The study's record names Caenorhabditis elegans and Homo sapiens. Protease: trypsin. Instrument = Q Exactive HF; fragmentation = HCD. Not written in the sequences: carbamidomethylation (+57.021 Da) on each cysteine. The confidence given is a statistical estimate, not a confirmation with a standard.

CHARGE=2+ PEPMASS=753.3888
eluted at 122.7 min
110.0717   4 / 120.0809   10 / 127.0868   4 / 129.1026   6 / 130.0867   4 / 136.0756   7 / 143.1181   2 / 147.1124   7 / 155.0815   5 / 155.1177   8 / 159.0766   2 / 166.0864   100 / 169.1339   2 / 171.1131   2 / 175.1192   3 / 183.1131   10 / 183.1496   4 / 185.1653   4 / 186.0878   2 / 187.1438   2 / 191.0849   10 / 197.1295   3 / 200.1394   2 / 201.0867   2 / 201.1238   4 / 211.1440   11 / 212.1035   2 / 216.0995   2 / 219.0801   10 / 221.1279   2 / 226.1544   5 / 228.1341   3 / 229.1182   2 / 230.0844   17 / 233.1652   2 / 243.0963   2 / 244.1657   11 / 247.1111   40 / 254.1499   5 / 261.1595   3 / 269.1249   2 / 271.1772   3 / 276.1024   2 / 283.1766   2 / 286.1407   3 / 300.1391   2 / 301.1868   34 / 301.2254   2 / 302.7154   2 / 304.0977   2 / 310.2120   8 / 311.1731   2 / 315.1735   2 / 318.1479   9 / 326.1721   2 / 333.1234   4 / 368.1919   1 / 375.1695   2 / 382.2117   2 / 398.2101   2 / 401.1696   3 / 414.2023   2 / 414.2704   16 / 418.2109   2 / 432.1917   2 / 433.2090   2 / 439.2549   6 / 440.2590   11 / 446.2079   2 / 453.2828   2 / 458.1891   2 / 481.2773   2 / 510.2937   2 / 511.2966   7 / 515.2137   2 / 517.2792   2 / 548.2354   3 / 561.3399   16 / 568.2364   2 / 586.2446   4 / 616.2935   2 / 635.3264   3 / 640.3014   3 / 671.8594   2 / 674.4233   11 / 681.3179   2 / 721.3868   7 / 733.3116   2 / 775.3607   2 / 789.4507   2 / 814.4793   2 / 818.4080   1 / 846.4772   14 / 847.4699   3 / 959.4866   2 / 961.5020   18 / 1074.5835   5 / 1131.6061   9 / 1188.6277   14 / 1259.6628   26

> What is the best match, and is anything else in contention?
VM(ox)AGGLDGDIFIGPK
Reliability: confident

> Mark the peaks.
120.0809 -> imm F; 127.0868 -> int(GP-28); 129.1026 -> y1-18; 130.0867 -> y1-17; 143.1181 -> int(GL-28); 147.1124 -> y1; 155.0815 -> int(GP); 171.1131 -> int(GL); 183.1131 -> b2-64; 186.0878 -> int(AGG); 191.0849 -> int(M(ox)A-28); 201.1238 -> int(LD-28); 219.0801 -> int(M(ox)A); 226.1544 -> y2-18; 228.1341 -> int(GGL); 229.1182 -> int(LD); 233.1652 -> int(IF-28); 244.1657 -> y2; 247.1111 -> b2; 254.1499 -> b3-64; 261.1595 -> int(IF); 276.1024 -> int(M(ox)AG); 283.1766 -> y3-18; 286.1407 -> int(GLD); 300.1391 -> b3-18; 301.1868 -> y3; 311.1731 -> b4-64; 318.1479 -> b3; 333.1234 -> int(M(ox)AGG); 368.1919 -> b5-64; 375.1695 -> b4; 401.1696 -> int(LDGD); 414.2704 -> y4; 432.1917 -> b5; 433.2090 -> int(GDIF); 481.2773 -> b6-64; 561.3399 -> y5; 674.4233 -> y6; 721.3868 -> p-64(2+); 789.4507 -> y7; 846.4772 -> y8; 961.5020 -> y9; 1074.5835 -> y10; 1131.6061 -> y11; 1188.6277 -> y12; 1259.6628 -> y13

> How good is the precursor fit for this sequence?
The error is +2.3 ppm, given a calculated m/z of 753.3871.

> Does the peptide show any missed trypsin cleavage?
Missed sites: 0.

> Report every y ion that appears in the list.
y1, y2, y3, y4, y5, y6, y7, y8, y9, y10, y11, y12 and y13.